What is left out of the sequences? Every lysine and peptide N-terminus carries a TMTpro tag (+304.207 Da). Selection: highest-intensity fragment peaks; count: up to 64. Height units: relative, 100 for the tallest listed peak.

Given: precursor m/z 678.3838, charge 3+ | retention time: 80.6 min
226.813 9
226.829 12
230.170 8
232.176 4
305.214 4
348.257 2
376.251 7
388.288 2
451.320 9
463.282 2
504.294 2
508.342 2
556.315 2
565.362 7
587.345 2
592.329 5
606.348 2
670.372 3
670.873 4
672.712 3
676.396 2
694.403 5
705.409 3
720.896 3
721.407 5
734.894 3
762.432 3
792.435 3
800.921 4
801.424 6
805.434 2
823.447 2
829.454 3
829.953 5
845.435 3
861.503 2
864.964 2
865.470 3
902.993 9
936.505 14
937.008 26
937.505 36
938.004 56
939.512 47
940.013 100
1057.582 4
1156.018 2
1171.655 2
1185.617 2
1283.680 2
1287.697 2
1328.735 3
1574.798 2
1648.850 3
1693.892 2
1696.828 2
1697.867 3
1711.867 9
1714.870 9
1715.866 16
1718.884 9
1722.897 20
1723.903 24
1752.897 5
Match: ASEISALIVEEGGK, carrying a sodium ion in place of a proton (+21.982 Da) at an undetermined site, low, 40%
Observed mass: 2032.130 Da
Peak identities: 305.214 = whole tag; 348.257 = a1; 376.251 = b1; 451.320 = y1; 463.282 = b2; 508.342 = y2; 565.362 = y3; 592.329 = b3; 672.712 = prec-NH3^3; 676.396 = y4-H2O; 694.403 = y4; 705.409 = b4; 721.407 = y11^2; 792.435 = b5; 829.454 = y13^2; 829.953 = y13^2 M+1; 845.435 = y5; 1057.582 = y7; 1328.735 = y10

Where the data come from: For digestion, trypsin was used. Run on Orbitrap Fusion Lumos.